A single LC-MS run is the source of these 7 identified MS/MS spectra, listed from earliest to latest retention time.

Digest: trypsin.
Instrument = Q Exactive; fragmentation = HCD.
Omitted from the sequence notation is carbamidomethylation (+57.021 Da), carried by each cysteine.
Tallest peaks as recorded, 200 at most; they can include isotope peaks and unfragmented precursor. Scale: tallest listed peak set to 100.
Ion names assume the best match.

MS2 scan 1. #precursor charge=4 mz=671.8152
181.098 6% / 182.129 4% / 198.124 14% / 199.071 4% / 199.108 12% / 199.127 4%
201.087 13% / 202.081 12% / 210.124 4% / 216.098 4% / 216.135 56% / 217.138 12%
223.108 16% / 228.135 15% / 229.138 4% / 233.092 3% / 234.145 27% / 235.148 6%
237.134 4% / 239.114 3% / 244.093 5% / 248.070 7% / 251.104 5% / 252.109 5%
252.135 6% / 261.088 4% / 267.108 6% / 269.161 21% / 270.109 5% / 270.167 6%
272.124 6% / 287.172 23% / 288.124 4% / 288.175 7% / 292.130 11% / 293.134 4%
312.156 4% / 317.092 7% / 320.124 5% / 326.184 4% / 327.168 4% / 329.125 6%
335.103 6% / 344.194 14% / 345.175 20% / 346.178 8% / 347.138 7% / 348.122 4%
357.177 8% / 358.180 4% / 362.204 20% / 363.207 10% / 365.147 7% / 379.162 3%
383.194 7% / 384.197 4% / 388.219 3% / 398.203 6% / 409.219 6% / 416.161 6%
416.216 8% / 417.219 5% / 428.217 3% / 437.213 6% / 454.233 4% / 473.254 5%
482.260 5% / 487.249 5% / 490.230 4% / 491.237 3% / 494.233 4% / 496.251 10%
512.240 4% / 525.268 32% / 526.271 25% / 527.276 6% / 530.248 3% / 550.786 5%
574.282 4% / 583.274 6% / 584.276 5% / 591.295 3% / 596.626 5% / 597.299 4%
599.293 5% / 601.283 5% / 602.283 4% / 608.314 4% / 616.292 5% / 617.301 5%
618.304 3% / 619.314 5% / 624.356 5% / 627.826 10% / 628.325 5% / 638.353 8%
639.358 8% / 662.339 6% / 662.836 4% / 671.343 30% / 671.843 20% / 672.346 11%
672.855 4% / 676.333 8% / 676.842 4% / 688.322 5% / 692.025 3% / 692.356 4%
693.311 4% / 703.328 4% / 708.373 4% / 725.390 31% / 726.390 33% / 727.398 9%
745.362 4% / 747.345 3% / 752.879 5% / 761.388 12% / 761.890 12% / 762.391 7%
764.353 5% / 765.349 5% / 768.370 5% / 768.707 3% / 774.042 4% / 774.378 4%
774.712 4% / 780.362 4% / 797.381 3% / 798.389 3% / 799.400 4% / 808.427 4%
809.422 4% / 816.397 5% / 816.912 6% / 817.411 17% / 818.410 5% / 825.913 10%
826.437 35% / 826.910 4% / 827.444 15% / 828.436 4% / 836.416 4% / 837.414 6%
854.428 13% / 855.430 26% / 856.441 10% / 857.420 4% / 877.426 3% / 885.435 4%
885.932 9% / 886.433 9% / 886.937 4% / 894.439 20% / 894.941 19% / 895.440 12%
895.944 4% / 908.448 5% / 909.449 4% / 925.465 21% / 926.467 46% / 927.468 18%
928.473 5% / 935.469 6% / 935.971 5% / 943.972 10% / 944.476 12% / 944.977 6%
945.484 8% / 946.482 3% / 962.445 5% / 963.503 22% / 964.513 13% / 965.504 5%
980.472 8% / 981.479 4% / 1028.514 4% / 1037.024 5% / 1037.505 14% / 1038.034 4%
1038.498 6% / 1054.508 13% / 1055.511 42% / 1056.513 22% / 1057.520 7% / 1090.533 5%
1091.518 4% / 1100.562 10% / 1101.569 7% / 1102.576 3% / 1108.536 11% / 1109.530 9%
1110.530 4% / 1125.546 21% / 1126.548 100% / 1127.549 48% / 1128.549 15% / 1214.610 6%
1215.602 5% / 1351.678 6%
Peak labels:
202.081,b2
317.092,int(SCS-H2O)
335.103,int(SCS)
347.138,b3-H2O
348.122,b3-NH3
365.147,b3
409.219,y3
437.213,int(HEGL)
473.254,y8-H2O²⁺
482.260,y8²⁺
496.251,y4
550.786,y9²⁺
596.626,y15³⁺
599.293,y10-NH3²⁺
624.356,y5
676.333,y11²⁺
708.373,y6-NH3
725.390,y6
752.879,y13-NH3²⁺
761.388,y13²⁺
761.890,y13²⁺ iso1
762.391,y13²⁺ iso2
774.042,y20³⁺
774.378,y20³⁺ iso1
774.712,y20³⁺ iso2
808.427,y7-H2O
816.912,y14-H2O²⁺
817.411,y14-NH3²⁺
825.913,y14²⁺
826.437,y7
827.444,y7 iso1
857.420,y22³⁺
885.435,y15-H2O²⁺
885.932,y15-NH3²⁺
886.433,y15-NH3²⁺ iso1
886.937,y15-NH3²⁺ iso2
894.439,y15²⁺
894.941,y15²⁺ iso1
895.440,y15²⁺ iso2
895.944,y15²⁺ iso3
935.469,y16-NH3²⁺
935.971,y16-NH3²⁺ iso1
943.972,y16²⁺
944.476,y16²⁺ iso1
944.977,y16²⁺ iso2
945.484,y16²⁺ iso3
963.503,y8
964.513,y8 iso1
1028.514,y18-NH3²⁺
1037.024,y18²⁺
1100.562,y9
1101.569,y9 iso1
1102.576,y9 iso2
1108.536,y19-NH3²⁺
1214.610,y10
1351.678,y11
Best match: NSYSCSVVHEGLHNHHTTKSFSR, confident, 99%
Formula: C113H170N38O37S; Theoretical neutral mass: 2683.2310 Da; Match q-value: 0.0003
Apparently also in the isolation window: SKAEAESLYQSK, charge 2, m/z 670.84; its peaks: b2 216.135, y2 234.145, b3 287.172, y3 362.204, b4 416.216, b5 487.249, y4 525.268, b6 616.292, y5 638.353, b7 703.328, y7 854.428, y8 925.465, y9 1054.508, y10 1125.546

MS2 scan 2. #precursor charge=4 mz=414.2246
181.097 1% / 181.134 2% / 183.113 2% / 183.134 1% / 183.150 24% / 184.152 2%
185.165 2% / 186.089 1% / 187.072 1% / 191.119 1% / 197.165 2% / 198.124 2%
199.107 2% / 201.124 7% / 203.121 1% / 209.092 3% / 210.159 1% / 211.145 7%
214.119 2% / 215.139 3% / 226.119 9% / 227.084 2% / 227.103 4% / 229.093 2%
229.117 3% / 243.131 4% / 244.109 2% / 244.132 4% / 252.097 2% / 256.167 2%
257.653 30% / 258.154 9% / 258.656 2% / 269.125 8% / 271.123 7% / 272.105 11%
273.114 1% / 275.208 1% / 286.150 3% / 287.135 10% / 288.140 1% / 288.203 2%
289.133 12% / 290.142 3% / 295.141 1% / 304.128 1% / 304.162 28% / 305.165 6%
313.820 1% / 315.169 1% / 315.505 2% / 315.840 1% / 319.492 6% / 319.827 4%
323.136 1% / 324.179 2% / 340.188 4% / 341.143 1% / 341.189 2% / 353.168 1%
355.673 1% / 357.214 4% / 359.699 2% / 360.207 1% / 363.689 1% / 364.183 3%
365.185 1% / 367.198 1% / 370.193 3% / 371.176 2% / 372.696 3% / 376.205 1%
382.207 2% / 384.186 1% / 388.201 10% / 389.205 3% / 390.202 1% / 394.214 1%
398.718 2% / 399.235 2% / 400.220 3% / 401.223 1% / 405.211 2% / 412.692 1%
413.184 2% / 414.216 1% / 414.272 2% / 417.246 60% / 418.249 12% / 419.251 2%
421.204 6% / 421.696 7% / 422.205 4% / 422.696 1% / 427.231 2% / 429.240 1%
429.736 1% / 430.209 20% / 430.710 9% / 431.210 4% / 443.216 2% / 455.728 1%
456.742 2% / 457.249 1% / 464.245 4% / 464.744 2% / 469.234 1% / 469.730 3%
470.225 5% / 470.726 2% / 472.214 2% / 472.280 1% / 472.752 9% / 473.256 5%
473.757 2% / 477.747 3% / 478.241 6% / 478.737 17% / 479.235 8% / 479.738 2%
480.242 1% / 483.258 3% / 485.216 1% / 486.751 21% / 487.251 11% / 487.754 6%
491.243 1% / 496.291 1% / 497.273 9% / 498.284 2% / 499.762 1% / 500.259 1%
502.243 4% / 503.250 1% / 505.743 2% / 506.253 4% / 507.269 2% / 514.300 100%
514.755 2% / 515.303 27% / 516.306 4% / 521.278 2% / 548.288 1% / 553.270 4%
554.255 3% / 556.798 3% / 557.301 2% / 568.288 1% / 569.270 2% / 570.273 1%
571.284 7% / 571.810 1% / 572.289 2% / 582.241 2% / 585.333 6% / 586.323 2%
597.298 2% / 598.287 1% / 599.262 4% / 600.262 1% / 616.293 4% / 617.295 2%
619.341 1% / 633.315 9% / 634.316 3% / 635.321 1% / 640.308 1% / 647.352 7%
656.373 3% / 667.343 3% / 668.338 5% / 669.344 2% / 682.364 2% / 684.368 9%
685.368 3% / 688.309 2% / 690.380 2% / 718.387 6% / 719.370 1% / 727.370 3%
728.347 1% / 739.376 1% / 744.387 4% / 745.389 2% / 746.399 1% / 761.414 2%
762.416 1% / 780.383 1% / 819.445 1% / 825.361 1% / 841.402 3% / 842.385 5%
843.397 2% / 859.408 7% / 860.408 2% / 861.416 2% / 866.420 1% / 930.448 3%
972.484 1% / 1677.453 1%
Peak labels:
183.150,int(LP-CO)
184.152,int(LP-CO) iso1
186.089,b3-NH3²⁺
201.124,int(DL-CO)
211.145,int(LP)
214.119,int(VN)
229.093,int(NN)
229.117,int(DL)
244.132,int(KD)
257.653,y4²⁺
258.154,y4²⁺ iso1
258.656,y4²⁺ iso2
271.123,b2-H2O
272.105,b2-NH3
286.150,y2-H2O
287.135,y2-NH3
288.140,y2-NH3 iso1
289.133,b2
304.162,y2
305.165,y2 iso1
340.188,int(PIE)
357.214,int(KDL)
360.207,a3
363.689,b6-H2O²⁺
364.183,b6-NH3²⁺
370.193,b3-H2O
371.176,b3-NH3
372.696,b6²⁺
388.201,b3
389.205,b3 iso1
399.235,y3-H2O
400.220,y3-NH3
401.223,y3-NH3 iso1
417.246,y3
418.249,y3 iso1
419.251,y3 iso2
421.204,b7-H2O²⁺
421.696,b7-NH3²⁺
430.209,b7²⁺
430.710,b7²⁺ iso1
431.210,b7²⁺ iso2
472.214,int(NNKD)
477.747,b8-H2O²⁺
478.241,b8-NH3²⁺
485.216,b4-NH3
486.751,b8²⁺
487.251,b8²⁺ iso1
487.754,b8²⁺ iso2
496.291,y4-H2O
497.273,y4-NH3
502.243,b4
503.250,b4 iso1
514.300,y4
515.303,y4 iso1
516.306,y4 iso2
585.333,y5
599.262,b5-NH3
600.262,b5-NH3 iso1
616.293,b5
617.295,b5 iso1
667.343,b12-NH3²⁺
744.387,b6
745.389,b6 iso1
746.399,b6 iso2
841.402,b7-H2O
842.385,b7-NH3
859.408,b7
860.408,b7 iso1
861.416,b7 iso2
972.484,b8
Best match: CKVNNKDLPAPIER, confident, 99%
Formula: C70H120N22O22S; Theoretical neutral mass: 1652.8668 Da; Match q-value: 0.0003

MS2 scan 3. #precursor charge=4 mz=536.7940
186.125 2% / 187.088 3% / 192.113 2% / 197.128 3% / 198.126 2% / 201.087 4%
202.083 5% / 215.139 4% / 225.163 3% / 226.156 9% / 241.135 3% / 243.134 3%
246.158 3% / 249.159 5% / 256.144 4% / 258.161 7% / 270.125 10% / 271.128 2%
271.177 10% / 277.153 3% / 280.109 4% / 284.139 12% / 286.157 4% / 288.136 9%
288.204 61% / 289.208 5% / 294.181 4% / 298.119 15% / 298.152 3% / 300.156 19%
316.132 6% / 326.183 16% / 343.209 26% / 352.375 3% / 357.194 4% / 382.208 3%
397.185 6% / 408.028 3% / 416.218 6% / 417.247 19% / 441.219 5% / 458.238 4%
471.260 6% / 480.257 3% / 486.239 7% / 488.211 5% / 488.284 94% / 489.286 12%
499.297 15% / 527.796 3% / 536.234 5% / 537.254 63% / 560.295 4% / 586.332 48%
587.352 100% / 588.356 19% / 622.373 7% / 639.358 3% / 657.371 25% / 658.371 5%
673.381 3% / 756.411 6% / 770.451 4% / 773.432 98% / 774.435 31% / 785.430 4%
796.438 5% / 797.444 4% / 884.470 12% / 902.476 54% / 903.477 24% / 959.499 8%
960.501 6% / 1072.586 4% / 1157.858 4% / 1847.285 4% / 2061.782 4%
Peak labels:
246.158,y2
326.183,y3-NH3
343.209,y3
382.208,b4-H2O
480.257,b8²⁺
499.297,y5
527.796,b9-H2O²⁺
586.332,y6
639.358,y7-H2O
657.371,y7
658.371,y7 iso1
770.451,y8
796.438,b7
797.444,b7 iso1
959.499,b8
960.501,b8 iso1
1072.586,b9
Best match: SSPKPWIYLTSNLASGVPAR, probable, 90%
Formula: C98H154N26O28; Theoretical neutral mass: 2143.1426 Da; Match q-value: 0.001
Apparently also in the isolation window: GLEWVAEIR, charge 2, m/z 536.79; its peaks: y2 288.204, b3 300.156, y3 417.247, b4 486.239, y4 488.284, y5 587.352, y6 773.432, y7 902.476

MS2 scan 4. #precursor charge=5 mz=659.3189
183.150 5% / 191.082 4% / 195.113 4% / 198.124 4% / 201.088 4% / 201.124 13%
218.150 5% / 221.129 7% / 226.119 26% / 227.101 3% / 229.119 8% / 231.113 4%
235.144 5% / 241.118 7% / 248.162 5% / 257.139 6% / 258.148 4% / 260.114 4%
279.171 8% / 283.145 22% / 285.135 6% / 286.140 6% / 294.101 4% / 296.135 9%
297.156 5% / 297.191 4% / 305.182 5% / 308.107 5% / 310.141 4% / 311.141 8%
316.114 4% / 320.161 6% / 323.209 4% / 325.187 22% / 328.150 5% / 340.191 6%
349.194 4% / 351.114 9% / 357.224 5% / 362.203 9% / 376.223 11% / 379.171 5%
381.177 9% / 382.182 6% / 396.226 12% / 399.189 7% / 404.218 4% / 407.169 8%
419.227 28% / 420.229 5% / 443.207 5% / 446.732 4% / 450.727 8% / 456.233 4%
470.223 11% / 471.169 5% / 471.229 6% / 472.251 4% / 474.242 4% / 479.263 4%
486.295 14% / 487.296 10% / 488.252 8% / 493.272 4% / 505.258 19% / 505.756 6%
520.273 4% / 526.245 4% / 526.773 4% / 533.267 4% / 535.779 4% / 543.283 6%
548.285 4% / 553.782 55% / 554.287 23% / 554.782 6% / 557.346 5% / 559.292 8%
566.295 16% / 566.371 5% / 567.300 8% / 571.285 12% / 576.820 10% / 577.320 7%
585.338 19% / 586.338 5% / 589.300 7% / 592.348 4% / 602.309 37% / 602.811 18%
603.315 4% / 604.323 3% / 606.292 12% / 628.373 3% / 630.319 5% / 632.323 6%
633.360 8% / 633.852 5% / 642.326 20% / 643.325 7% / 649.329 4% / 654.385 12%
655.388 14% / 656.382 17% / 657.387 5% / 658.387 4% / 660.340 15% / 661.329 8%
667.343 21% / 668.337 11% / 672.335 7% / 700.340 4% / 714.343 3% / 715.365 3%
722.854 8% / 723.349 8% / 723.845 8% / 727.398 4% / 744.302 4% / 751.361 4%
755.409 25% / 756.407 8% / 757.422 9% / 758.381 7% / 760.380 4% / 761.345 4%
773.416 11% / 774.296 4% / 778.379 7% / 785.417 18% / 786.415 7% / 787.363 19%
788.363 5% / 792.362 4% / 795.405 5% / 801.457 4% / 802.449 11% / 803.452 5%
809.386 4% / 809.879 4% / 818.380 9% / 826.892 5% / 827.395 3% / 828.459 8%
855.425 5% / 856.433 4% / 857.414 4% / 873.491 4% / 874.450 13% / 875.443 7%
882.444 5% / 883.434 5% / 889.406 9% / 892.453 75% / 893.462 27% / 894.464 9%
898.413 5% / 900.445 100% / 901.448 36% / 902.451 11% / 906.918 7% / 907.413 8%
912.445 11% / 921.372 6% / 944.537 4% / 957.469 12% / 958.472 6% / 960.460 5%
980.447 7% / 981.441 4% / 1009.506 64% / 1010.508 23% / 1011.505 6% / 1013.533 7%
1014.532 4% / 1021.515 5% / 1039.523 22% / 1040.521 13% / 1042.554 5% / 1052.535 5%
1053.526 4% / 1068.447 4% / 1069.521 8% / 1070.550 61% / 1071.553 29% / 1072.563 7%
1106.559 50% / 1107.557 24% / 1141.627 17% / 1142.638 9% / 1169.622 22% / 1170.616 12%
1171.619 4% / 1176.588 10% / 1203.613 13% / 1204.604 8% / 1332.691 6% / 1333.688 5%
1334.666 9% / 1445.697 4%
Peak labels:
201.124,b2
248.162,y2
286.140,int(DLG)
296.135,int(ASH)
305.182,y3
316.114,int(AED)
320.161,int(GVY)
357.224,b3
362.203,y4
419.227,y5
420.229,y5 iso1
443.207,int(ASHF)
450.727,b8²⁺
471.169,int(YCF)
472.251,int(SRVE)
526.773,b10-H2O²⁺
535.779,b10²⁺
548.285,y6-H2O
557.346,a5
566.295,y6
567.300,y6 iso1
585.338,b5
586.338,b5 iso1
649.329,y7-H2O
656.382,b6
657.387,b6 iso1
658.387,b6 iso2
667.343,y7
757.422,a7
785.417,b7
786.415,b7 iso1
900.445,b8
901.448,b8 iso1
902.451,b8 iso2
1013.533,b9
1014.532,b9 iso1
1042.554,a10
1052.535,b10-H2O
1070.550,b10
1071.553,b10 iso1
1072.563,b10 iso2
1141.627,a11
1142.638,a11 iso1
1169.622,b11
1170.616,b11 iso1
1171.619,b11 iso2
1332.691,b12
1333.688,b12 iso1
Best match: ISRVEAEDLGVYYCFQASHFPRTFGGGTK, probable, 90%
Formula: C148H218N40O44S; Theoretical neutral mass: 3291.5771 Da; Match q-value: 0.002

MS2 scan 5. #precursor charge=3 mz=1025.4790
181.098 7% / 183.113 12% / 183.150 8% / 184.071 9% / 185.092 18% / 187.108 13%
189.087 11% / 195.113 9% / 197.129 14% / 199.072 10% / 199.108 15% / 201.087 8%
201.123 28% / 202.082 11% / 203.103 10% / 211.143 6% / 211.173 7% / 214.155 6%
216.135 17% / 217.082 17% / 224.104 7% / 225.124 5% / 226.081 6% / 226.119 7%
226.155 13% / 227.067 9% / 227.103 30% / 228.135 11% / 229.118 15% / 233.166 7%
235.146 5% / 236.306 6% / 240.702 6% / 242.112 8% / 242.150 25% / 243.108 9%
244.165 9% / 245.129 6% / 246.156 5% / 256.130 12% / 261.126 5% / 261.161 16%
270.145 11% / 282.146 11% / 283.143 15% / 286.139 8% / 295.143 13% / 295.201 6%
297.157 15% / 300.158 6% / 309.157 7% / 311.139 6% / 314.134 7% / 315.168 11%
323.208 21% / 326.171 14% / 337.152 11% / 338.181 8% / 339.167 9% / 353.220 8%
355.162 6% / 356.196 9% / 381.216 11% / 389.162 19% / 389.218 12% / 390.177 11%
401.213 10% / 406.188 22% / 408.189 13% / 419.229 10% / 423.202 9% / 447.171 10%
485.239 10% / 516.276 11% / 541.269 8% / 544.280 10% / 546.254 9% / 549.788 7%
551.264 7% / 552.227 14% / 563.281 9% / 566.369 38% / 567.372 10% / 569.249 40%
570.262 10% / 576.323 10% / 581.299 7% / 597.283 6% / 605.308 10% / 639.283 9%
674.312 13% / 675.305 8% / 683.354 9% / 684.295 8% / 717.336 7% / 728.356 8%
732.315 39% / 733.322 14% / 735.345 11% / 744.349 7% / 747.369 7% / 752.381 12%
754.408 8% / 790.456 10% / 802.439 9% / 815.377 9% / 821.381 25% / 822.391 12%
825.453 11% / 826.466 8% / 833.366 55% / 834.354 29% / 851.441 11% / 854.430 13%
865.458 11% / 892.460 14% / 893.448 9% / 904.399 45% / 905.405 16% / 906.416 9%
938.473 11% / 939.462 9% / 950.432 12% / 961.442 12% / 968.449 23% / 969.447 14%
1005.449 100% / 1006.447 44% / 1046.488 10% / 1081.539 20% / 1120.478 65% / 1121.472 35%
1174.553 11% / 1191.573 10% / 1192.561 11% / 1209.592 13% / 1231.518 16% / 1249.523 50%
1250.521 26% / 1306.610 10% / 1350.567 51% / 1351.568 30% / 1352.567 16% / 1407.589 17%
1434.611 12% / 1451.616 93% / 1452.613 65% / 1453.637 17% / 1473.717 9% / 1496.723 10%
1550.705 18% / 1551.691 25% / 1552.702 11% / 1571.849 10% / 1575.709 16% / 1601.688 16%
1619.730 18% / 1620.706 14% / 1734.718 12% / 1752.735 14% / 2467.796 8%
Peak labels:
183.113,int(VT-H2O)
184.071,int(NS-H2O)
185.092,int(TT-H2O)
187.108,int(SV)
189.087,a2
199.072,b2-H2O
201.123,int(VT)
202.082,int(NS)
203.103,int(TT)
214.155,int(LQ-CO)
216.135,int(SK)
217.082,b2
228.135,int(LN)
233.166,int(FL-CO)
242.150,int(LQ)
243.108,int(NQ)
246.156,y2
261.161,int(FL)
295.143,int(FF)
297.157,int(LNS-H2O)
315.168,int(LNS)
356.196,int(QLN)
389.162,y3-NH3
389.218,int(FLQ)
390.177,int(NQF)
406.188,y3
423.202,int(QFF)
447.171,int(TTED)
541.269,b9²⁺
546.254,b5
552.227,y4-NH3
569.249,y4
674.312,b6
732.315,y5
733.322,y5 iso1
821.381,b7
822.391,b7 iso1
833.366,y6
904.399,y7
905.405,y7 iso1
906.416,y7 iso2
950.432,b8-H2O
968.449,b8
969.447,b8 iso1
1005.449,y8
1006.447,y8 iso1
1081.539,b9
1120.478,y9
1121.472,y9 iso1
1191.573,b10-H2O
1192.561,b10-NH3
1209.592,b10
1231.518,y10-H2O
1249.523,y10
1250.521,y10 iso1
1350.567,y11
1351.568,y11 iso1
1352.567,y11 iso2
1451.616,y12
1452.613,y12 iso1
1734.718,y15-NH3
Best match: DTSKNQFFLQLNSVTTEDTATYYCAR selected as M+1, probable, 90%
Formula: C133H201N35O47S; Theoretical neutral mass: 3072.4135 Da

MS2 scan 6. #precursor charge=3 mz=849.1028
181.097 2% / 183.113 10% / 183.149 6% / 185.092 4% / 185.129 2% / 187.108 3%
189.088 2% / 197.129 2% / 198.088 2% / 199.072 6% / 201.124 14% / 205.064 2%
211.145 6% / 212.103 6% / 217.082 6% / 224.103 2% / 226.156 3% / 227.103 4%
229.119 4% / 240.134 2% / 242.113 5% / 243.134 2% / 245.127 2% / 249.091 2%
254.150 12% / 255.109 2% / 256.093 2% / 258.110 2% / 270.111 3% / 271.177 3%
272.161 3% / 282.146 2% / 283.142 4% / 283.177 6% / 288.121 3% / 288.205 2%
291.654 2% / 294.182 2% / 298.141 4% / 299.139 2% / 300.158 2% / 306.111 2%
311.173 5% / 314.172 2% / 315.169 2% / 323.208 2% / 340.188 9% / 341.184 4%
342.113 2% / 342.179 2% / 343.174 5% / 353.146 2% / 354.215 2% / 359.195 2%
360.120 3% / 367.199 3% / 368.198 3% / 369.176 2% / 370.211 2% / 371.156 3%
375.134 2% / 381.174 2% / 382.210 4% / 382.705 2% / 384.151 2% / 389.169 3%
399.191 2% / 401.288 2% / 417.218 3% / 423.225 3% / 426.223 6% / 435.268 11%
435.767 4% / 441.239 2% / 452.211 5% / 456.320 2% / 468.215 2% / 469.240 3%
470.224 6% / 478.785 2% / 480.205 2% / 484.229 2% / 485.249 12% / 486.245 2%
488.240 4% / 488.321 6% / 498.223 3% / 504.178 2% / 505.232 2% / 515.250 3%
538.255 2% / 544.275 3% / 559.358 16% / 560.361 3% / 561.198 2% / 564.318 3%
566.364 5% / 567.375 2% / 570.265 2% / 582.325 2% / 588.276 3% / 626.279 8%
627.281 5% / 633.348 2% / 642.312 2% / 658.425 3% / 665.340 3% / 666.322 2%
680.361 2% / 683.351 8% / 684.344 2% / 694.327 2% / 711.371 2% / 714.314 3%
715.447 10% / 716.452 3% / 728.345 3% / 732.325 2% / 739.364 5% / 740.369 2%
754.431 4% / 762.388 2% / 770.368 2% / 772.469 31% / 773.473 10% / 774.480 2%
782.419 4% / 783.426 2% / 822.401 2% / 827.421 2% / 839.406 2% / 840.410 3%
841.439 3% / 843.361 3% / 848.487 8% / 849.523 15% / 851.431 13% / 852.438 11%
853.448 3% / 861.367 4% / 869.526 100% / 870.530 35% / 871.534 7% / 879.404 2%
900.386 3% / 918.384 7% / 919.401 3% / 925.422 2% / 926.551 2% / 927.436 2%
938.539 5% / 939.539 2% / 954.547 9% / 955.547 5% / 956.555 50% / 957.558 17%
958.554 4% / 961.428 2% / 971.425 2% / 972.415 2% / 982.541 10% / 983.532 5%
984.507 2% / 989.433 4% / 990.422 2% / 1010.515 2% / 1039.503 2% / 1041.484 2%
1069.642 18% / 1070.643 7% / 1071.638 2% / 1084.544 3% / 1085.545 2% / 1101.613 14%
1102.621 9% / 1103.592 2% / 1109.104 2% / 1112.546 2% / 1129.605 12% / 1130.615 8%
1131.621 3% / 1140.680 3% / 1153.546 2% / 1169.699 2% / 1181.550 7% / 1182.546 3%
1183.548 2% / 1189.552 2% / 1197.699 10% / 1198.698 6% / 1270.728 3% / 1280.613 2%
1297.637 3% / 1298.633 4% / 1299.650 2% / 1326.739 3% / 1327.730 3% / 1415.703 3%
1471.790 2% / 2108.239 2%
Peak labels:
183.113,b2-H2O
183.149,int(PL-CO)
185.092,int(SP)
185.129,int(AL)
189.088,int(SE-CO)
199.072,int(SE-H2O)
201.124,b2
205.064,int(M[Oxidation]G)
211.145,int(PL)
212.103,int(PGG)
217.082,int(SE)
224.103,int(SPG-H2O)
227.103,int(EP)
242.113,int(SPG)
243.134,int(LE)
249.091,int(TM[Oxidation])
254.150,b3-H2O
258.110,int(EGA)
270.111,int(ASE-H2O)
271.177,y2-NH3
272.161,b3
288.121,int(ASE)
288.205,y2
306.111,int(TM[Oxidation]G)
311.173,int(PGGV)
315.169,int(GVAS)
340.188,int(EPL)
341.184,b4-H2O
359.195,b4
382.210,int(PGGVA)
389.169,int(TASE)
401.288,y3
435.268,y9²⁺
435.767,y9²⁺ iso1
441.239,int(PLET)
469.240,int(PGGVAS)
470.224,b5-H2O
478.785,y10²⁺
488.240,b5
488.321,y4
559.358,y5
560.361,y5 iso1
658.425,y6
680.361,b7-H2O
715.447,y7
716.452,y7 iso1
772.469,y8
773.473,y8 iso1
774.480,y8 iso2
827.421,b8
851.431,y18-NH3²⁺
869.526,y9
870.530,y9 iso1
871.534,y9 iso2
938.539,y10-H2O
939.539,y10-H2O iso1
956.555,y10
957.558,y10 iso1
958.554,y10 iso2
1069.642,y11
1070.643,y11 iso1
1071.638,y11 iso2
1140.680,y12
1197.699,y13
1198.698,y13 iso1
1326.739,y14
Best match: VTASEPLETM[Oxidation]GSEGALSPGGVASLLR, confident, 99%
Formula: C107H181N29O40S; Theoretical neutral mass: 2544.2741 Da; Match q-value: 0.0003

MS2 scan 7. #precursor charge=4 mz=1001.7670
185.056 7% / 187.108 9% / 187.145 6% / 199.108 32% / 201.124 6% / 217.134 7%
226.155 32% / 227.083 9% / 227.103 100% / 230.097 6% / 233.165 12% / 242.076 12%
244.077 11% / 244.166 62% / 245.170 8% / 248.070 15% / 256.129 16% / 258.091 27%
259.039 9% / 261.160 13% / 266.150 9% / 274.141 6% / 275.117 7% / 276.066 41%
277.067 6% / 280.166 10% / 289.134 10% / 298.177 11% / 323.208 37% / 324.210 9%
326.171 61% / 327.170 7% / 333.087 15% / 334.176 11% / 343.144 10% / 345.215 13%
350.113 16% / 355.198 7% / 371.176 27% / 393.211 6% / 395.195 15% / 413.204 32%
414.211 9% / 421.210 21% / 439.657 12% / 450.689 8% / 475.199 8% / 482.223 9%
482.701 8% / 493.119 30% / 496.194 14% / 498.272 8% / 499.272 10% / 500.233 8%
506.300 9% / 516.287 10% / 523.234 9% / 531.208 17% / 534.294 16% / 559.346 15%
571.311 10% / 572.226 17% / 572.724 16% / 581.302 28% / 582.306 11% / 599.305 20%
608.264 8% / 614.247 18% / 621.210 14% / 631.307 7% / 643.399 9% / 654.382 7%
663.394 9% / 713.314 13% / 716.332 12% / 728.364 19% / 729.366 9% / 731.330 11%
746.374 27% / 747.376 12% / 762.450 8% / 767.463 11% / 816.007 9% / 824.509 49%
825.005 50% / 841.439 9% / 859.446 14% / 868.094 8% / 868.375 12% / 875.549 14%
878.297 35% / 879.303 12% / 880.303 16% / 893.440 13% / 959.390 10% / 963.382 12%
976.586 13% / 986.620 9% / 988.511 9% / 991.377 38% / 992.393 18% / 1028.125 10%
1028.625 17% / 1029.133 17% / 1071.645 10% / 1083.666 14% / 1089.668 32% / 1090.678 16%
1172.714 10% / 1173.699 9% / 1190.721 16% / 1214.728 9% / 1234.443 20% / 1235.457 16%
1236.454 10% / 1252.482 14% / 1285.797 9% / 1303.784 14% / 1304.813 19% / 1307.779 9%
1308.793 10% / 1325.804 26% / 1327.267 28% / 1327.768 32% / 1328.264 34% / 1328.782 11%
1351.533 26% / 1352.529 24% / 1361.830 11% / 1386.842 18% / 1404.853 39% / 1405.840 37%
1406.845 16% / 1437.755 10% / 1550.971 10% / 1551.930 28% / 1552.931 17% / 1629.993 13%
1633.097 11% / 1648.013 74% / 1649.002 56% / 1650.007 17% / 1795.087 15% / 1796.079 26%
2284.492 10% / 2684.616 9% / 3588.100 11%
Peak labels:
226.155,y2-H2O
244.166,y2
245.170,y2 iso1
248.070,a2
256.129,int(VSS-H2O)
274.141,int(VSS)
276.066,b2
277.067,b2 iso1
280.166,int(TVP-H2O)
298.177,int(TVP)
323.208,int(PPK)
324.210,int(PPK) iso1
326.171,int(VPE)
333.087,b3
334.176,int(SVF)
345.215,y3
371.176,int(PCI)
413.204,int(PEVS)
414.211,int(PEVS) iso1
421.210,int(SSVF)
439.657,b7²⁺
493.119,b4
496.194,b8²⁺
499.272,int(KPCI)
500.233,int(PEVSS)
531.208,int(PCIC)
559.346,y5
599.305,int(PEVSSV)
621.210,b5
654.382,int(PKDVLT)
767.463,y14-NH3²⁺
816.007,y15-NH3²⁺
824.509,y15²⁺
825.005,y15²⁺ iso1
878.297,b7
879.303,b7 iso1
963.382,a8
991.377,b8
1028.125,y18²⁺
1028.625,y18²⁺ iso1
1029.133,y18²⁺ iso2
1234.443,b10-H2O
1235.457,b10-H2O iso1
1236.454,b10-H2O iso2
1252.482,b10
1307.779,y12-H2O
1308.793,y12-NH3
1325.804,y12
1327.267,y24²⁺
1327.768,y24²⁺ iso1
1328.264,y24²⁺ iso2
1351.533,b11
1352.529,b11 iso1
1550.971,y14
1629.993,y15-H2O
1648.013,y15
1795.087,y16
1796.079,y16 iso1
Best match: DCGCKPCICTVPEVSSVFIFPPKPKDVLTITLTPK, probable, 90%
Formula: C179H291N43O52S4; Theoretical neutral mass: 4003.0331 Da; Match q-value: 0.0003